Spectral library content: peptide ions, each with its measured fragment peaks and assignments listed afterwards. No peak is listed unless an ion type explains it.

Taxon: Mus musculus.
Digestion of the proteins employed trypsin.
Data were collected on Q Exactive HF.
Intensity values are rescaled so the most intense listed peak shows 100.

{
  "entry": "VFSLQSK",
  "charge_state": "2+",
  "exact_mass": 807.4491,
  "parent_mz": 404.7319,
  "MZ": [130.086, 147.112, 219.149, 234.144, 247.144, 329.180, 345.176, 362.203, 475.286, 562.319, 691.378, 709.384],
  "ab": [41, 68, 85, 41, 18, 9, 25, 15, 17, 100, 13, 37],
  "ann": ["y1-NH3+", "y1+", "a2+", "y2+", "b2+", "internal SLQ", "y3-NH3+", "y3+", "y4+", "y5+", "y6-H2O+", "y6+"]
}
Confidence in the match: 99%

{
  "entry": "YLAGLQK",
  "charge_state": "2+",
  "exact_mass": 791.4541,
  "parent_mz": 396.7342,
  "MZ": [130.086, 136.075, 147.112, 242.149, 249.159, 257.159, 258.144, 275.171, 388.254, 405.212, 499.286, 516.312, 629.398],
  "ab": [12, 100, 20, 15, 38, 10, 17, 12, 11, 3, 21, 13, 16],
  "ann": ["y1-NH3+", "Imm-Y", "y1+", "internal LQ", "a2+", "y2-H2O+", "y2-NH3+", "y2+", "y3+", "b4+", "y5-NH3+", "y5+", "y6+"]
}
Confidence in the match: 99%